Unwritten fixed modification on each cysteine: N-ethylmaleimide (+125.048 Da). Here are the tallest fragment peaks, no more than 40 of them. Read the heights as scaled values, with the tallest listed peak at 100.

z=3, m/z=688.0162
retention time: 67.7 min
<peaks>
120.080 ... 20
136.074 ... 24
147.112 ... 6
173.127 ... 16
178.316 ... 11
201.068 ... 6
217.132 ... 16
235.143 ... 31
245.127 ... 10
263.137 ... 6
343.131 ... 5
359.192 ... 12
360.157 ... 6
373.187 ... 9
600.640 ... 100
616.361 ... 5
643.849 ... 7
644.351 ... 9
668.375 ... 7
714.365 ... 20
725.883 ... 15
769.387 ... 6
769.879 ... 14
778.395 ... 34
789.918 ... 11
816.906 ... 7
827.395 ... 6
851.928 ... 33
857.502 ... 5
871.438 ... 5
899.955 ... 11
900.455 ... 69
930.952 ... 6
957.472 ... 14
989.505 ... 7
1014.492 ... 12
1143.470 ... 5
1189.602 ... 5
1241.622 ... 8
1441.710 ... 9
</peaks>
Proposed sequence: YVPFQSVNLPDRTWPDK
Reliability: 0.99
Also possible: none
Modifications: none
Monoisotopic mass: 2061.0320 Da
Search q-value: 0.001
Precursor neutral mass: 2061.027 Da
Order not shown by the fragments: Y1-V2, S6-V7, N8-L9, P10-W14, P15-D16
Explained peaks:
600.64,y15^3
900.46,y15^2
778.40,y13^2
851.93,y14^2
235.14,a2
136.07,imm Y
120.08,imm F
714.37,y12^2
769.88,y13-NH3^2
1014.49,y8
359.19,y3
245.13,b2-H2O
373.19,internal PFQ
1241.62,y10
147.11,y1
769.39,y13-H2O^2
263.14,b2

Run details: The study covers Yarrowia lipolytica and Rhodotorula toruloides. Cleaved with trypsin. Fragmentation mode: HCD.